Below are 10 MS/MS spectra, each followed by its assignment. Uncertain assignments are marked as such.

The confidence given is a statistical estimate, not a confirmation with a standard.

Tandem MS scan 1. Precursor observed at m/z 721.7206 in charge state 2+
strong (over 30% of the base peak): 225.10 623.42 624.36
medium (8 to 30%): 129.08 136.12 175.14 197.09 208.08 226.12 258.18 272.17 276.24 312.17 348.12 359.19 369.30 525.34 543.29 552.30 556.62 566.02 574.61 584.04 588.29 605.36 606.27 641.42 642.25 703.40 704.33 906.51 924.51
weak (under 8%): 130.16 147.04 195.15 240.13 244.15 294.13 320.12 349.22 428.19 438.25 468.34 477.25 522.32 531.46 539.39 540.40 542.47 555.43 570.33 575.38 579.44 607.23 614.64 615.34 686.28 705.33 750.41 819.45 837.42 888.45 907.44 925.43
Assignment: SHSS(ph)SSS(ph)PS(ph)PSR
Chance of being right: 25%
Competing matches: SHS(ph)SSSS(ph)PS(ph)PSR (confidence 20%); SHSSS(ph)SS(ph)PS(ph)PSR (confidence 15%); SHSSSS(ph)S(ph)PS(ph)PSR (confidence 10%)
Precursor neutral mass: 1441.427 Da
Identified fragments (best match): 175.14 (y1); 197.09 (a2); 225.10 (b2); 244.15 (y2-H2O); 294.13 (b3-H2O); 312.17 (b3); 359.19 (y3); 428.19 (y4-H3PO4); 468.34 (b5-H3PO4); 525.34 (y5-H3PO4); 606.27 (y5-NH3); 607.23 (y5-NH3 13C); 623.42 (y5)

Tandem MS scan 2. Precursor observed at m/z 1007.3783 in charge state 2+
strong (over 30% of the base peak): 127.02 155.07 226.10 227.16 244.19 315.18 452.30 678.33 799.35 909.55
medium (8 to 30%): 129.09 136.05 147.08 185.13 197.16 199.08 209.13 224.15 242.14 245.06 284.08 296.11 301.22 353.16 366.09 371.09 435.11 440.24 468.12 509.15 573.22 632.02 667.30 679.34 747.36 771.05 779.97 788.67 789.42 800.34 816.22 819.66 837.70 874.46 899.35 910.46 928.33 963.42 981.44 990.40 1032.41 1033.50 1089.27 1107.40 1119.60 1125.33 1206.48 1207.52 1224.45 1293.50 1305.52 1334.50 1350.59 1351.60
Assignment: GPSPEGS(ph)SSSESS(ph)PEHAPK
Chance of being right: 30%
Competing matches: GPSPEGSSSS(ph)ESS(ph)PEHAPK (confidence 15%); GPSPEGS(ph)SSS(ph)ESSPEHAPK (confidence 10%); GPSPEGSS(ph)SSESS(ph)PEHAPK (confidence 10%)
Precursor neutral mass: 2012.742 Da
Identified fragments (best match): 127.02 (a2); 129.09 (y1-H2O); 147.08 (y1); 155.07 (b2); 224.15 (b3-H2O); 226.10 (y2-H2O); 227.16 (y2-NH3); 242.14 (b3); 244.19 (y2); 315.18 (y3); 440.24 (a5); 452.30 (y4); 468.12 (b5); 678.33 (y6); 679.34 (y6 13C); 747.36 (y7-H3PO4); 963.42 (y9-H3PO4); 1224.45 (y12-H3PO4); 1305.52 (y12-NH3)

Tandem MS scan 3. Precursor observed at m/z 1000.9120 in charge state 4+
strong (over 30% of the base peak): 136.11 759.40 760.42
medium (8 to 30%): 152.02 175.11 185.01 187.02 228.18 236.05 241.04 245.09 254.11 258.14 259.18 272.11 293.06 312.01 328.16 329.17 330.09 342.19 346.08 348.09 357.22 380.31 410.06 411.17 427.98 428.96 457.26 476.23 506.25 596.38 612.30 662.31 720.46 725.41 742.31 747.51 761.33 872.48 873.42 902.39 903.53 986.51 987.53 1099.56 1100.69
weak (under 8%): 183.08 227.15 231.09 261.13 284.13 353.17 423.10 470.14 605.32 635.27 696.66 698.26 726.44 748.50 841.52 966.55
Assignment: no confident match
Precursor neutral mass: 3999.619 Da

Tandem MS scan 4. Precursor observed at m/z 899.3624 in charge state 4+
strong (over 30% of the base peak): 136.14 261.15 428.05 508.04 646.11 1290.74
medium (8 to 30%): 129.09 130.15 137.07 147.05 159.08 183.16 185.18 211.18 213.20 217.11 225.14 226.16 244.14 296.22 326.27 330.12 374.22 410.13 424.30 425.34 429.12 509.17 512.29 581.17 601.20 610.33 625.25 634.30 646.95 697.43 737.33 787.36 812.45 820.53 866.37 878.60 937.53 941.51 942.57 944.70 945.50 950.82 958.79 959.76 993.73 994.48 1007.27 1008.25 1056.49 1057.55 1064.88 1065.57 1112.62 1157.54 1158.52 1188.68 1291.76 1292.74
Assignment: HSAESSTS(ph)EDNS(ph)PEHPYLPLVTDEDSWYNK
Chance of being right: 25%
Competing matches: HSAESS(ph)TSEDNS(ph)PEHPYLPLVTDEDSWYNK (confidence 25%); HSAESST(ph)SEDNS(ph)PEHPYLPLVTDEDSWYNK (confidence 20%); HSAES(ph)STSEDNS(ph)PEHPYLPLVTDEDSWYNK (confidence 10%)
Precursor neutral mass: 3593.420 Da
Identified fragments (best match): 136.14 (Y immonium); 147.05 (y1); 159.08 (W immonium); 225.14 (b2); 261.15 (y2); 296.22 (b3); 424.30 (y3); 512.29 (b5); 610.33 (y4); 697.43 (y5); 812.45 (y6); 878.60 (b15++); 941.51 (y7); 942.57 (y7 13C); 1056.49 (y8); 1057.55 (y8 13C); 1064.88 (b18++ or b19-H3PO4++); 1157.54 (y9); 1158.52 (y9 13C)

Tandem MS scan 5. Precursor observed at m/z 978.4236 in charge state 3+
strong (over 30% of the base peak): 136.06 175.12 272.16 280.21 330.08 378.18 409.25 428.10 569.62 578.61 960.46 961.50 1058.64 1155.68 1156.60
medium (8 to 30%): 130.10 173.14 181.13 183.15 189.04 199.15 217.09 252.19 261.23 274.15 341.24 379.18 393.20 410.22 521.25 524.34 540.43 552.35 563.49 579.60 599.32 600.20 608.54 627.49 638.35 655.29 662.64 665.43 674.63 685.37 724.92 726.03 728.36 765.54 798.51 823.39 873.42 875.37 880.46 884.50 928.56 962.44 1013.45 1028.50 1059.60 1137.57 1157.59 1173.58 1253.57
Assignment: S(ph)PLLSASHSGNVT(ph)PTAPPYLQESS(ph)PR
Chance of being right: 80%
Competing matches: S(ph)PLLSASHSGNVTPT(ph)APPYLQESS(ph)PR (confidence 5%)
Precursor neutral mass: 2932.249 Da
Identified fragments (best match): 136.06 (Y immonium); 175.12 (y1); 272.16 (y2); 280.21 (b3-H3PO4); 341.24 (y3-H3PO4); 378.18 (b3); 393.20 (b4-H3PO4); 627.49 (y10++); 638.35 (b7-H3PO4 or y5-NH3); 655.29 (y5); 685.37 (y6-H3PO4); 798.51 (y7-H3PO4); 873.42 (b8); 880.46 (b17-H2O++); 960.46 (b9); 961.50 (y8-H3PO4); 1058.64 (y9-H3PO4); 1155.68 (b22-H3PO4++ or y10-H3PO4); 1253.57 (y10)

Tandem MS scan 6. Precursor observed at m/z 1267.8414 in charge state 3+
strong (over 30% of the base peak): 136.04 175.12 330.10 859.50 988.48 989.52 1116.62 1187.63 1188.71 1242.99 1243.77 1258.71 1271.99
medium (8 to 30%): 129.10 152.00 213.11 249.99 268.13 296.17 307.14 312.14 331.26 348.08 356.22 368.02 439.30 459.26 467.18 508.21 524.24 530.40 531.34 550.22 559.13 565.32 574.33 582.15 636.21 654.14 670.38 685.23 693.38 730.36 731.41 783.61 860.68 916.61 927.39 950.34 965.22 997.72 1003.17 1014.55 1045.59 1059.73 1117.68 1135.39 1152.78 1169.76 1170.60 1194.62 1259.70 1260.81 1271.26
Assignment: no confident match
Precursor neutral mass: 3800.502 Da

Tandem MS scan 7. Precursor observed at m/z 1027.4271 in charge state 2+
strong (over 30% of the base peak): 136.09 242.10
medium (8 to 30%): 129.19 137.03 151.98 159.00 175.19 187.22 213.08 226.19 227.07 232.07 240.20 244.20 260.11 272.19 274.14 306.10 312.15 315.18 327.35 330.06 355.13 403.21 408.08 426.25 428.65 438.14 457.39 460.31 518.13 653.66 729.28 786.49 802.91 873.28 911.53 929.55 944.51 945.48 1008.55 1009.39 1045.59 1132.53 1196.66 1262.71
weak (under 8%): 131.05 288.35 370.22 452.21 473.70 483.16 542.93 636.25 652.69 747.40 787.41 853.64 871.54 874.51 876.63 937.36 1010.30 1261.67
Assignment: not identified
Precursor neutral mass: 2052.840 Da

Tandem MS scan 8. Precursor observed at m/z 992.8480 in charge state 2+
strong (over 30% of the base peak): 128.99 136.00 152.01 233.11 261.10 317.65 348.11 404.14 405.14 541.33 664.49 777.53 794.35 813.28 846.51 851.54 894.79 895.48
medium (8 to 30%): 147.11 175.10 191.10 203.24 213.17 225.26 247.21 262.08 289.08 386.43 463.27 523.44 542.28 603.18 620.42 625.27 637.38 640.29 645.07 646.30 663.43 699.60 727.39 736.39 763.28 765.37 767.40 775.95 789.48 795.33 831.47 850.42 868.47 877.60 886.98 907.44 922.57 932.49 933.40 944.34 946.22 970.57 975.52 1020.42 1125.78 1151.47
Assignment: MESDSDSDKS(ph)S(ph)DHSGLK
Chance of being right: 60%
Competing matches: MESDS(ph)DSDKSS(ph)DHSGLK (confidence 10%); MESDS(ph)DSDKS(ph)SDHSGLK (confidence 5%); MESDSDS(ph)DKSS(ph)DHSGLK (confidence 5%)
Precursor neutral mass: 1983.681 Da
Identified fragments (best match): 147.11 (y1); 233.11 (a2); 261.10 (b2); 348.11 (b3); 404.14 (y4); 463.27 (b4); 541.33 (y5); 542.28 (y5 13C); 1020.42 (y9-H3PO4)

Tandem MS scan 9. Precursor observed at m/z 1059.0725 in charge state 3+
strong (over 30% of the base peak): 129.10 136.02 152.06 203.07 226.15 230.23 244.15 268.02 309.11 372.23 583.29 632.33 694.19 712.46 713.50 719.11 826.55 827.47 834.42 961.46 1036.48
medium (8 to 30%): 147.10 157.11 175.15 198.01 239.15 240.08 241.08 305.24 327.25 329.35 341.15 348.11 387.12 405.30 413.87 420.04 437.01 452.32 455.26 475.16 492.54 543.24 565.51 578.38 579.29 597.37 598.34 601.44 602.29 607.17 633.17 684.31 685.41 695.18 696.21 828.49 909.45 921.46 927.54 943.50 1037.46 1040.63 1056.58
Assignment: KAESSESDSDS(ph)DSDS(ph)SSEEETPQTQKPK
Chance of being right: 10%
Competing matches: KAESSESDSDS(ph)DSDSSS(ph)EEETPQTQKPK (confidence 10%); KAESSESDSDS(ph)DSDSS(ph)SEEETPQTQKPK (confidence 10%); KAESSESDSDS(ph)DSDSSSEEET(ph)PQTQKPK (confidence 10%)
Precursor neutral mass: 3174.196 Da
Identified fragments (best match): 129.10 (y1-H2O); 147.10 (y1); 226.15 (y2-H2O); 244.15 (y2); 329.35 (b3); 372.23 (y3); 413.87 (y7++); 601.44 (y5); 632.33 (b6); 826.55 (y7); 827.47 (y7 13C); 834.42 (b8); 921.46 (b9); 927.54 (y8); 1036.48 (b10); 1037.46 (b10 13C); 1056.58 (y9)

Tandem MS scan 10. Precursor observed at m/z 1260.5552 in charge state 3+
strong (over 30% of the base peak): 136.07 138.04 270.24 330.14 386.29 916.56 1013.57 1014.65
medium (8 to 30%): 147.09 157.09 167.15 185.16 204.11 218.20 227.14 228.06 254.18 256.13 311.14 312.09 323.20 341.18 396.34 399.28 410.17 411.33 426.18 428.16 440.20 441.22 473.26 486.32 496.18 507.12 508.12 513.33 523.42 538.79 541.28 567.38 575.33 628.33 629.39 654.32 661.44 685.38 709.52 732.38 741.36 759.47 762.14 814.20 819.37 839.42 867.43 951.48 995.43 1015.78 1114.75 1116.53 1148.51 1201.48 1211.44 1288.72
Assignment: no confident match
Precursor neutral mass: 3778.644 Da

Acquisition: This one is from Mus musculus. Analysis was carried out on Orbitrap Fusion Lumos. Fragment m/z values are accurate only to about 0.5.